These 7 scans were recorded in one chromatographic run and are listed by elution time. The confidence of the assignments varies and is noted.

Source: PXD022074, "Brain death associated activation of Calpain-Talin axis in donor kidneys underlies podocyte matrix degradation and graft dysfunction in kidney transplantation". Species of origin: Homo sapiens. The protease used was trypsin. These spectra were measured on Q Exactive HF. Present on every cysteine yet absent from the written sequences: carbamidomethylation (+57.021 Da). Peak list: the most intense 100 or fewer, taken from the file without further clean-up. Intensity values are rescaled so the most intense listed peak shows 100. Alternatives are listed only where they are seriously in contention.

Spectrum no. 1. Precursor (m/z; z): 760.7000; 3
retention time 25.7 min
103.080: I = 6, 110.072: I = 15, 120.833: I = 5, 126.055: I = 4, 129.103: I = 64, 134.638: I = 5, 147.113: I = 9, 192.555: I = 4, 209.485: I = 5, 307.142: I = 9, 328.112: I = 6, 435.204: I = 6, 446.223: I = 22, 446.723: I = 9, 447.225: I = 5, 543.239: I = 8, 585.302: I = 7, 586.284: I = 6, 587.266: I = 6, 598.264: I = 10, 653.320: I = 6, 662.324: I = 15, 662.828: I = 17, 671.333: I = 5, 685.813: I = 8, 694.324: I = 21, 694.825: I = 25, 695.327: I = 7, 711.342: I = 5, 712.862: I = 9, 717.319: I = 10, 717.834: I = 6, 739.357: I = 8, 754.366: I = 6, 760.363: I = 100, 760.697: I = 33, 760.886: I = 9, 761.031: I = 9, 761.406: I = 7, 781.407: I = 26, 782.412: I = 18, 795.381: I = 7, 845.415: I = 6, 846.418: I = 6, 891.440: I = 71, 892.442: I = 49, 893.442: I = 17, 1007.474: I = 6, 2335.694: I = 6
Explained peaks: 129.103 (y1-H2O), 147.113 (y1), 307.142 (y2), 328.112 (int PDD), 435.204 (y4), 446.223 (y8^2), 446.723 (y8^2 iso1), 447.225 (y8^2 iso2), 543.239 (int PDDSK), 585.302 (int PPVYGA), 586.284 (b5), 598.264 (y5), 653.320 (b6-CH4SO), 685.813 (b12-NH3^2), 694.324 (b12^2), 694.825 (b12^2 iso1), 695.327 (b12^2 iso2), 717.319 (b6), 754.366 (precursor-NH3^3), 845.415 (b7), 846.418 (b7 iso1), 891.440 (y8), 892.442 (y8 iso1), 893.442 (y8 iso2)
Peptide call: RPM(+15.99)GQMKPDDSKPPVYGACK at M+2
Reliability: favoured, 70%
Other candidates: RPMGQM(+15.99)KPDDSKPPVYGACK at M+2, outside chance, 20%
The site of the modification is ambiguous.
Source protein: Fumarylacetoacetase (FAH, P16930) | Location: 175-194

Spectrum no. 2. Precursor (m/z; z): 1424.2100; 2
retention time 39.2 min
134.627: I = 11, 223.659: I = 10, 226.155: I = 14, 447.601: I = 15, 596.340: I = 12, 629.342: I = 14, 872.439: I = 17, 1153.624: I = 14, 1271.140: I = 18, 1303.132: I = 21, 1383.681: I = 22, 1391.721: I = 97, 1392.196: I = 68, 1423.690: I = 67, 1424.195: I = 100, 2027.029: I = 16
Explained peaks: 596.340 (b6), 629.342 (y6), 872.439 (y9), 1383.681 (y14)
Peptide call: AGIPKEEVKEAYM(+15.99)GNVLQGGEGQAPTR at M+2
Reliability: outside chance, 30%
Other candidates: AGIPKEEVKEAYM(+15.99)GN(+0.98)VLQGGEGQAPTR at M+1, outside chance, 20%; AGIPKEEVKEAYM(+15.99)GNVLQ(+0.98)GGEGQAPTR at M+1, outside chance, 5%
Either deamidation, or the instrument picked a heavier isotope.

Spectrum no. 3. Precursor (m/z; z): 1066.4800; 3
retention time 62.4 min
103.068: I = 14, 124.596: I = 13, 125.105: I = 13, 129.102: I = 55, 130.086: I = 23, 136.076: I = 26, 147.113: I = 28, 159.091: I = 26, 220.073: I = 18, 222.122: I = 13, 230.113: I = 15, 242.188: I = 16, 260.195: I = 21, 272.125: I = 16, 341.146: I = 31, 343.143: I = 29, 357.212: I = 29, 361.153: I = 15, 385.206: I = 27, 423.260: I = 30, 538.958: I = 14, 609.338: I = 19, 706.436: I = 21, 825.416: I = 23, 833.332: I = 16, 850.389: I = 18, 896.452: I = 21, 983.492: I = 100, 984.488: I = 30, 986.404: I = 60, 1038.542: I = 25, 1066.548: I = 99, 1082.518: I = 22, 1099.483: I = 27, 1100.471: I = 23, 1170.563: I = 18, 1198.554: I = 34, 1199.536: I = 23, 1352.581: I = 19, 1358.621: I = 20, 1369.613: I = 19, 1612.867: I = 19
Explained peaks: 129.102 (y1-H2O), 130.086 (y1-NH3), 136.076 (immonium Y), 147.113 (y1), 159.091 (immonium W), 220.073 (a2), 242.188 (y2-H2O), 260.195 (y2), 341.146 (int QPD), 343.143 (b3-H2O), 361.153 (b3), 423.260 (y3), 609.338 (y4), 825.416 (y6), 850.389 (y14^2), 896.452 (y7), 983.492 (y8), 984.488 (y8 iso1), 986.404 (b8), 1099.483 (b9), 1170.563 (a10), 1198.554 (b10), 1352.581 (b12-NH3), 1358.621 (y11), 1369.613 (b12)
Peptide call: CSLEMIDHIVGNQPDQ(+0.98)EM(+15.99)VSASEWYLK at M+1
Reliability: outside chance, 35%
Other candidates: CSLEMIDHIVGNQPDQEM(+15.99)VSASEWYLK at M+2, outside chance, 30%; CSLEMIDHIVGNQ(+0.98)PDQEM(+15.99)VSASEWYLK at M+1, outside chance, 15%; CSLEMIDHIVGN(+0.98)QPDQEM(+15.99)VSASEWYLK at M+1, outside chance, 10%
Either deamidation, or the instrument picked a heavier isotope.
Source protein: 4-hydroxyphenylpyruvate dioxygenase (HPD, P32754) | Location: 176-202

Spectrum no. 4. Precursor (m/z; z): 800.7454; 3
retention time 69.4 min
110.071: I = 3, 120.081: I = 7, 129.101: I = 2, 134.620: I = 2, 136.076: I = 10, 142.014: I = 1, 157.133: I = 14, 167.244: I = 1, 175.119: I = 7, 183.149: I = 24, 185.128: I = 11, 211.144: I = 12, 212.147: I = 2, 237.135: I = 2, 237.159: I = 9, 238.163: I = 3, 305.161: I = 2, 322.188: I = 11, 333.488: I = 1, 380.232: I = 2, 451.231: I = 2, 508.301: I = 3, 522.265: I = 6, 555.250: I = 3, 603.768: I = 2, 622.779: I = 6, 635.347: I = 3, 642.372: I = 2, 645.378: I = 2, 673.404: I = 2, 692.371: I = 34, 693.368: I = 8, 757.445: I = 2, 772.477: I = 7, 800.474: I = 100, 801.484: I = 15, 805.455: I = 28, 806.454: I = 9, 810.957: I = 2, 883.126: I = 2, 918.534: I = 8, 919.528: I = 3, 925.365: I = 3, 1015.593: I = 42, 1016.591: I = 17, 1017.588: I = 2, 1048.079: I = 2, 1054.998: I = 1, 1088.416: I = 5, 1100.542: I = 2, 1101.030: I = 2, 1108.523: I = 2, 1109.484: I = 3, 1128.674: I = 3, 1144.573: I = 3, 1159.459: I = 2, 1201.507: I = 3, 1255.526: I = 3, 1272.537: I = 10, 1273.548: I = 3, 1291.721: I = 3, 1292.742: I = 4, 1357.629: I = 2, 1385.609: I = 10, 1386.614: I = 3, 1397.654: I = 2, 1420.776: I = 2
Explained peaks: 110.071 (immonium H), 120.081 (immonium F), 136.076 (immonium Y), 157.133 (a2), 175.119 (y1), 183.149 (int LP-CO), 185.128 (b2), 211.144 (int LP), 212.147 (int LP iso1), 305.161 (y2-NH3), 322.188 (y2), 451.231 (y3), 508.301 (y9^2), 522.265 (y4), 555.250 (b10^2), 635.347 (y5), 692.371 (y6), 805.455 (y7), 806.454 (y7 iso1), 918.534 (y8), 1015.593 (y9), 1016.591 (y9 iso1), 1017.588 (y9 iso2), 1109.484 (b10), 1128.674 (y10), 1255.526 (b11-NH3), 1272.537 (b11), 1273.548 (b11 iso1), 1291.721 (y11), 1357.629 (a12), 1385.609 (b12), 1386.614 (b12 iso1), 1420.776 (y12)
Peptide call: IANDN(+0.98)SLNHEYLPILGLAEFR
Reliability: outside chance, 35%
Other candidates: IAN(+0.98)DNSLNHEYLPILGLAEFR, outside chance, 35%; IANDNSLN(+0.98)HEYLPILGLAEFR, outside chance, 25%
The site of the modification is ambiguous.
Source protein: Aspartate aminotransferase, cytoplasmic (GOT1, P17174) | Location: 61-81

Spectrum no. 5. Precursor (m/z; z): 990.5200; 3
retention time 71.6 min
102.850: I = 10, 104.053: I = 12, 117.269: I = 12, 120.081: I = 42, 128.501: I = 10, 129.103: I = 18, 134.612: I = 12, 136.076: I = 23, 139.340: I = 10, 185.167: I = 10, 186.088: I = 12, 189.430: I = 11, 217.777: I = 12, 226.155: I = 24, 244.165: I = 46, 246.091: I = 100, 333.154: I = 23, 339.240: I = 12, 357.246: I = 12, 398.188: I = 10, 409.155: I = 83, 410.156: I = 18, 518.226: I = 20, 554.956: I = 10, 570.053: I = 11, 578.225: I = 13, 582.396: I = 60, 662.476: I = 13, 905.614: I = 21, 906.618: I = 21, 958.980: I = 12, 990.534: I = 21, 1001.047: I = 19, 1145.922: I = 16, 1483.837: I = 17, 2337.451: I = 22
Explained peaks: 104.053 (immonium M), 120.081 (immonium F), 129.103 (y1-H2O), 136.076 (immonium Y), 186.088 (int GQ), 226.155 (y2-H2O), 244.165 (y2), 246.091 (b2), 333.154 (int GQF), 339.240 (y3-H2O), 357.246 (y3), 409.155 (b3), 410.156 (b3 iso1), 518.226 (int PGYEA), 578.225 (int PAFM(+15.99)D), 582.396 (y5), 905.614 (y8), 906.618 (y8 iso1)
Peptide call: MNYIGQFLPGYEAPAFM(+15.99)DPLLPKLPK at M+3
Reliability: uncertain, 50%
Other candidates: MNYIGQFLP(+15.99)GYEAPAFMDPLLPKLPK at M+3, outside chance, 10%
The site of the modification is ambiguous.

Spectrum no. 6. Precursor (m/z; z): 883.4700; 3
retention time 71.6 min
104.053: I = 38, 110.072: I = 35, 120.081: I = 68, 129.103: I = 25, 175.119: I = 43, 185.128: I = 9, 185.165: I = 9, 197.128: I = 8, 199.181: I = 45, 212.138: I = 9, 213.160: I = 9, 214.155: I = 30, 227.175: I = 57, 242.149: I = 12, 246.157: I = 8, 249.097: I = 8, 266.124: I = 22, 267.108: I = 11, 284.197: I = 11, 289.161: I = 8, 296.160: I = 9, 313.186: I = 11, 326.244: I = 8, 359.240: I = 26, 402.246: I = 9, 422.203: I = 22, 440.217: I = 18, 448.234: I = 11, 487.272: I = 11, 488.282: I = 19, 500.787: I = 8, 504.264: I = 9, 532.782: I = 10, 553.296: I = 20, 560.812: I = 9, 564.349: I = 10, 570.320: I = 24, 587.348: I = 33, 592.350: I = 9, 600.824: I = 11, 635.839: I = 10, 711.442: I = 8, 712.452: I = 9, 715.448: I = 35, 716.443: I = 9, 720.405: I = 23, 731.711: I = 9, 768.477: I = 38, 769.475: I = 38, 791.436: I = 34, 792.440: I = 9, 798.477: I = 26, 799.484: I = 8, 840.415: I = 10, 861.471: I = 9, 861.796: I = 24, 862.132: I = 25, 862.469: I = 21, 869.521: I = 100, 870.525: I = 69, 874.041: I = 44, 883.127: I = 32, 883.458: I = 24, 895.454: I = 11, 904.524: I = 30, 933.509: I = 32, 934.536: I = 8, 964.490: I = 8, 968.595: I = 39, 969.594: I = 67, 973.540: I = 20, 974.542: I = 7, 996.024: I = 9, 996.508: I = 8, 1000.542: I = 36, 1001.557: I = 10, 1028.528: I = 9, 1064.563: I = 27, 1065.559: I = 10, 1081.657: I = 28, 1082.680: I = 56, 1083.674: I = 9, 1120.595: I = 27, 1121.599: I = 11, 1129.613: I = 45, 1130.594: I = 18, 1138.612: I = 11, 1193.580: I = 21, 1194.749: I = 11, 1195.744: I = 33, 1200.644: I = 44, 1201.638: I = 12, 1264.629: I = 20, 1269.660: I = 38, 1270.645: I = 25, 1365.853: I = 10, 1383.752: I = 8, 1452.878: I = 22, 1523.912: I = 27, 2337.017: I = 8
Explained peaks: 104.053 (immonium M), 110.072 (immonium H), 120.081 (immonium F), 175.119 (y1), 199.181 (a2), 227.175 (b2), 246.157 (y2), 313.186 (int QAI), 326.244 (b3), 359.240 (y3), 487.272 (b9-H2O^2), 488.282 (y4), 500.787 (y9-CH4SO^2), 532.782 (y9^2), 560.812 (b10-H2O^2), 564.349 (a5), 570.320 (y5-NH3), 587.348 (y5), 592.350 (b5), 715.448 (y6), 720.405 (b6), 791.436 (b7), 792.440 (b7 iso1), 798.477 (y7-CH4SO), 799.484 (y7-CH4SO iso1), 869.521 (y8-CH4SO), 870.525 (y8-CH4SO iso1), 904.524 (b8), 933.509 (y8), 973.540 (b9-H2O), 974.542 (b9-H2O iso1), 1064.563 (y9), 1065.559 (y9 iso1), 1120.595 (b10-H2O), 1121.599 (b10-H2O iso1), 1138.612 (b10), 1193.580 (y10), 1200.644 (y11-CH4SO), 1201.638 (y11-CH4SO iso1), 1264.629 (y11), 1269.660 (b11)
Peptide call: LLVEHQAISFMLAEMAM(+15.99)KVELAR at M+2
Reliability: probable, 95%
Other candidates: LLVEHQAISFMLAEM(+15.99)AMKVELAR at M+2, outside chance, 5%
The site of the modification is ambiguous.
Source protein: Medium-chain specific acyl-CoA dehydrogenase, mitochondrial (ACADM, P11310) | Location: 312-334

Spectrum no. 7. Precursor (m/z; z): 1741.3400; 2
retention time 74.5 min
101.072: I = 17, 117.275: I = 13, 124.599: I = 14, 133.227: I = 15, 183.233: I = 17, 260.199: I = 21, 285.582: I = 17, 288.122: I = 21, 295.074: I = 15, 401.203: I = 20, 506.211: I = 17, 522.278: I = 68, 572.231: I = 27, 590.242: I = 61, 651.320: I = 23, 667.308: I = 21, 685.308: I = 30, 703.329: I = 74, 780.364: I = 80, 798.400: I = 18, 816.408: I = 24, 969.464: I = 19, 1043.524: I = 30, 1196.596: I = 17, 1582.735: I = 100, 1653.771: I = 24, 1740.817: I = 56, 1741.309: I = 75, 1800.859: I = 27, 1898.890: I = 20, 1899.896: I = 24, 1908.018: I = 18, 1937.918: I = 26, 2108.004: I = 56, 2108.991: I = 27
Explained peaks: 101.072 (immonium Q), 260.199 (y2), 288.122 (int SEA), 401.203 (int SEAL), 522.278 (y4), 572.231 (b6-H2O), 590.242 (b6), 651.320 (y5), 685.308 (b7-H2O), 703.329 (b7), 780.364 (y6), 798.400 (b8-H2O), 816.408 (b8), 969.464 (y16^2), 1043.524 (b10), 1582.735 (y13), 1653.771 (y14), 1800.859 (y15), 1898.890 (b18), 1899.896 (b18 iso1), 1937.918 (y16), 2108.004 (y18), 2108.991 (y18 iso1)
Peptide call: SSQSEALLNITNN(+0.98)GIHFAPLQTFTDEEMMIK at M+1
Reliability: probable, 85%
Other candidates: -
Source protein: Short/branched chain specific acyl-CoA dehydrogenase, mitochondrial (ACADSB, P45954) | Location: 35-65